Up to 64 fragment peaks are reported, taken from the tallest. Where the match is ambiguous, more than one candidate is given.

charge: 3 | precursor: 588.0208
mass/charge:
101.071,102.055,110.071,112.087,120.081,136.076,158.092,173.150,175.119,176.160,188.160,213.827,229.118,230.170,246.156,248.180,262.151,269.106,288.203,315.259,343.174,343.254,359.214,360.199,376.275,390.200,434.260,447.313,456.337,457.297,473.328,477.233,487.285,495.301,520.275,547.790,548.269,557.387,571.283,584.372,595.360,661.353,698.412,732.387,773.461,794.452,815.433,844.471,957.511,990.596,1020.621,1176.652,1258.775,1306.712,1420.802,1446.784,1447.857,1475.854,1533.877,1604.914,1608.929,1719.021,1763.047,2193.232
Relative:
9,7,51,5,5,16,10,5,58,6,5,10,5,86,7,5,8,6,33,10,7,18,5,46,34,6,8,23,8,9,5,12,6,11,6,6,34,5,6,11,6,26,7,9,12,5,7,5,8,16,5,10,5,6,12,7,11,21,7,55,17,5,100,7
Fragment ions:
y1 +R	175.119
y2 +I	288.203
y6++	495.301
y9 +TTD	1306.712
b1 +[TMT6plex]-L	343.254
b2 +L	456.337
b3 +T	557.387
b5 +TD	773.461
b7 +QK[TMT6plex]	1258.775
y1-NH3	158.092
a1	315.259
imm Q	101.071
imm E	102.055
imm R-NH3	112.087
intact tag	230.170
Likeliest peptide: [TMT6plex]-LLTTDQK[TMT6plex]SEIR (very strong)
Formula: C71[13C]8H138N18[15N]2O24; Monoisotopic mass: 1761.0402 Da; Error: +0.2 ppm; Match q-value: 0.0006; Neutral mass: 1761.041 Da

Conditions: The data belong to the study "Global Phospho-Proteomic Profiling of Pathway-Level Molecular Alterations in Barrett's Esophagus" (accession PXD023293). Sample source (organism): Homo sapiens. Recorded for this sample: material: esophageal biopsy; multiplexed: Barrett's esophagus, paired adjacent normal and non-Barrett's control biopsies. Enzymatic digestion was performed using trypsin. Mass spectrometer: Q Exactive HF-X. Where isotope peaks gave a fragment's charge, it was converted to its singly charged m/z.